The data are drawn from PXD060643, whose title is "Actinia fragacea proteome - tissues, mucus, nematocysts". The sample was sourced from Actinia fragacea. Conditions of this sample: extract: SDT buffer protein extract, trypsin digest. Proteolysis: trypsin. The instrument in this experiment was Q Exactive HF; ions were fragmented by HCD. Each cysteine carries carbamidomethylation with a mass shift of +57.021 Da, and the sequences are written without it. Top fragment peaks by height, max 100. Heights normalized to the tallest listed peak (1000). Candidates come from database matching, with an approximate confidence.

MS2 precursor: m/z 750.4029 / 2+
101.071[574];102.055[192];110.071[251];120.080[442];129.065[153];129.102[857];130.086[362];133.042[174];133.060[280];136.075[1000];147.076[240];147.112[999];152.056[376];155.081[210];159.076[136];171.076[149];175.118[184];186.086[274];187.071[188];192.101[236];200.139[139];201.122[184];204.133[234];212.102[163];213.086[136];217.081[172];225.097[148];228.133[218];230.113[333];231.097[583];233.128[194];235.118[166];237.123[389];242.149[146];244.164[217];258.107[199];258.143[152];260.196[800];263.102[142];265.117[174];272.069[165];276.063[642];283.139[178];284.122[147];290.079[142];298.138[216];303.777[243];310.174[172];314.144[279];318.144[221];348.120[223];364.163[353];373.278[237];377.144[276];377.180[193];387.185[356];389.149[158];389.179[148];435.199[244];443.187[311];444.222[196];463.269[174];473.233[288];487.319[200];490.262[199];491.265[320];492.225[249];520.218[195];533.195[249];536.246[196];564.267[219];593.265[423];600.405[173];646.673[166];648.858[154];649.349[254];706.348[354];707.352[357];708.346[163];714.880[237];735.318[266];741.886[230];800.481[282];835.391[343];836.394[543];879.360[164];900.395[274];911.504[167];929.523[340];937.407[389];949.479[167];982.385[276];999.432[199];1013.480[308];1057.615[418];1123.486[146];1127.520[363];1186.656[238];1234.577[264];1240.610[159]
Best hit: ANQEKEEAINILK - 99%
Modified residues: none
Precursor error: -5.2 ppm
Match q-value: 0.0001
Protein: Rootletin-like isoform X1 (LOC116290534, A0A6P8HCS5)
Position in protein: 1055-1067
Order not shown by the fragments: E7-A8
Peak labels: 101.071 [immonium Q], 102.055 [immonium E], 129.102 [y1-H2O], 130.086 [y1-NH3], 147.112 [y1], 186.086 [b2], 260.196 [y2], 314.144 [b3], 373.278 [y3], 387.185 [internal-EKE], 443.187 [b4], 487.319 [y4], 564.267 [b10^2], 600.405 [y5], 648.858 [y11-H2O^2], 649.349 [y11-NH3^2], 714.880 [y12^2], 741.886 [precursor-NH3^2], 800.481 [y7], 900.395 [b8], 911.504 [y8-H2O], 929.523 [y8], 1013.480 [b9], 1057.615 [y9], 1127.520 [b10], 1186.656 [y10], 1240.610 [b11]